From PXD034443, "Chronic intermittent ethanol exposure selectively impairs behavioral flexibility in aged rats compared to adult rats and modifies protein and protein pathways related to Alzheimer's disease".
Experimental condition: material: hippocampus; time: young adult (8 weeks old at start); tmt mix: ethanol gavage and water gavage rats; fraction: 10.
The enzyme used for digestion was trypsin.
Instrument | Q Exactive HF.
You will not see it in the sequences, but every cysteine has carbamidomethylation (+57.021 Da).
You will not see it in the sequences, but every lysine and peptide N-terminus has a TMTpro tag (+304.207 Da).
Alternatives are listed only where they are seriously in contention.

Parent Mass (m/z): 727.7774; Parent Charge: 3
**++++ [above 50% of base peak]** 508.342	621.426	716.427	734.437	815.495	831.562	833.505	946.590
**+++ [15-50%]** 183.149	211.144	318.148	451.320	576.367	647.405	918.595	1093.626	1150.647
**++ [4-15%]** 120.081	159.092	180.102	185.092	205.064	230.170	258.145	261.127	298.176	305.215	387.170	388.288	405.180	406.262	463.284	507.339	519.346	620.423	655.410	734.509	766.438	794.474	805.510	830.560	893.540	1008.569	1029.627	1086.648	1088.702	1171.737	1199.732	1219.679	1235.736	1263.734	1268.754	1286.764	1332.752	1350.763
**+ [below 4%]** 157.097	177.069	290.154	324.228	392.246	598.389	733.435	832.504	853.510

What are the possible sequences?
SALASVIM[+15.9949]GLSPILGK [very strong]

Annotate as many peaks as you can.
451.320: y1
508.342: y2
621.426: y3
734.509: y4
831.562: y5
918.595: y6
1088.702: y8
1235.736: y9
392.246: b1
463.284: b2
576.367: b3
647.405: b4
734.437: b5
833.505: b6
946.590: b7
1093.626: b8
1150.647: b9
1263.734: b10
1350.763: b11
507.339: y7-H2O 2+
1171.737: y9-CH4SO
794.474: y13-H2O 2+
716.427: b5-H2O
815.495: b6-H2O
1029.627: b8-CH4SO
1086.648: b9-CH4SO
1199.732: b10-CH4SO
1286.764: b11-CH4SO
1332.752: b11-H2O
805.510: a6
157.097: internal-SP-CO
177.069: internal-M[+15.9949]G-CO
183.149: internal-PI-CO
185.092: internal-SP
205.064: internal-M[+15.9949]G
211.144: internal-PI
258.145: internal-ASV
261.127: internal-IM[+15.9949]
298.176: internal-LSP
318.148: internal-IM[+15.9949]G
324.228: internal-PIL
405.180: internal-M[+15.9949]GLS
305.215: whole tag

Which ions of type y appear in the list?
y1, y2, y3, y4, y5, y6, y8 and y9.

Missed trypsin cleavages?
It has none.